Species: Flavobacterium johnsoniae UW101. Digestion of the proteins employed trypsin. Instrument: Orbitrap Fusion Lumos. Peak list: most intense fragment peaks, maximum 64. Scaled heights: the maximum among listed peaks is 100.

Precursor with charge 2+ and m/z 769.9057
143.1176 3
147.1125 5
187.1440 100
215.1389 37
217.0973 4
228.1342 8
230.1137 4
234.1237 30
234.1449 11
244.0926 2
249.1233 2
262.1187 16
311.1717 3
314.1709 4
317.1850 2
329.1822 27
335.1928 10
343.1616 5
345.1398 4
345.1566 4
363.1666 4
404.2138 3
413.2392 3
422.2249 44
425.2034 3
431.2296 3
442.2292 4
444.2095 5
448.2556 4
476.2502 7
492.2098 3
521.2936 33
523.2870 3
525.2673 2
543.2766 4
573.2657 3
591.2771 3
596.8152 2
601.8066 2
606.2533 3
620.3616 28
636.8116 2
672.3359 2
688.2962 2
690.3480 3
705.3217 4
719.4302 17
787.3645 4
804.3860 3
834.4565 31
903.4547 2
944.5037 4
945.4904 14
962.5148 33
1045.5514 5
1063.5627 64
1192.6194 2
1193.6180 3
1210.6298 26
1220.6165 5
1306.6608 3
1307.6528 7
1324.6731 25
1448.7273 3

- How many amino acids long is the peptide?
  14 residues long.

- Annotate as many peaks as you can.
  147.11 [y1 +K]; 234.14 [y2 +S]; 335.19 [y3 +T]; 422.22 [y4 +S]; 521.29 [y5 +V]; 620.36 [y6 +V]; 719.43 [y7 +V]; 834.46 [y8 +D]; 962.51 [y9 +Q]; 1063.56 [y10 +T]; 1210.63 [y11 +F]; 1324.67 [y12 +N]; 215.14 [b2 +TL]; 329.18 [b3 +N]; 476.25 [b4 +F]; 317.19 [y3-18]; 404.21 [y4-18]; 944.50 [y9-18]; 945.49 [y9-17]; 1045.55 [y10-18]; 1192.62 [y11-18]; 596.82 [y11-18^2]; 1306.66 [y12-18]; 1307.65 [y12-17]; 311.17 [b3-18]; 187.14 [a2]; 448.26 [a4]; 228.13 [internal LN]; 230.11 [internal TQ]; 234.12 [internal NF-28]; 244.09 [internal QD]; 249.12 [internal FT]; 262.12 [internal NF]; 314.17 [internal DVV]; 343.16 [internal QDV]; 345.14 [internal TQD]; 345.16 [internal NFT-18]; 363.17 [internal NFT]; 413.24 [internal DVVV]; 442.23 [internal QDVV]; 444.21 [internal TQDV]; 492.21 [internal FTQD]; 1193.62 [y11-18+i]

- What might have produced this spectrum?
  TLNFTQDVVVSTSK, probability 0.99

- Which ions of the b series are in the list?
  b2, b3 and b4.